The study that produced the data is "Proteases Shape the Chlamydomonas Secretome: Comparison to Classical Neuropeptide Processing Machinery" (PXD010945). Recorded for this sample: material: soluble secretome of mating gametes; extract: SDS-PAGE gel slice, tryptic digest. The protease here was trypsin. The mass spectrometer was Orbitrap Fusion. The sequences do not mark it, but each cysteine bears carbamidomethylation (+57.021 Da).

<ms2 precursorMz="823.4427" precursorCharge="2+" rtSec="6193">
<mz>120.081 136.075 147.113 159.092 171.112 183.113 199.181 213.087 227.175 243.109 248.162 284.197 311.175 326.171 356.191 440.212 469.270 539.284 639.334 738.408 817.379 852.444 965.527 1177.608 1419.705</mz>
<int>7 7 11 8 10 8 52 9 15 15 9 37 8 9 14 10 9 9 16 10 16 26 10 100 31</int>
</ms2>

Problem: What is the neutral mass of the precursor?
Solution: From (m/z − 1.00728) × 2 we get 1644.871 Da.

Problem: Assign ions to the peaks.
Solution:
147.11: y1
248.16: y2
639.33: y5
738.41: y6
852.44: y7
965.53: y8
1177.61: y10
1419.71: y13
227.18: b2
284.20: b3
199.18: a2
171.11: int. LG
213.09: int. PD
243.11: int. GAN
326.17: int. PDI
356.19: int. LGAN
440.21: int. NPDI
539.28: int. PDINV
136.08: imm Y

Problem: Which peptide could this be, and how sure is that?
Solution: ILGANPDINVYDITK, firm

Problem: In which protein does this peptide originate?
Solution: Carboxypeptidase (CHLRE_06g279400v5, A8J1Y2), residues 288 to 302.

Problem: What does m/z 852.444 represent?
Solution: You are looking at y7 at m/z 852.444, which corresponds to the last 7 residues (NVYDITK), charge 1+.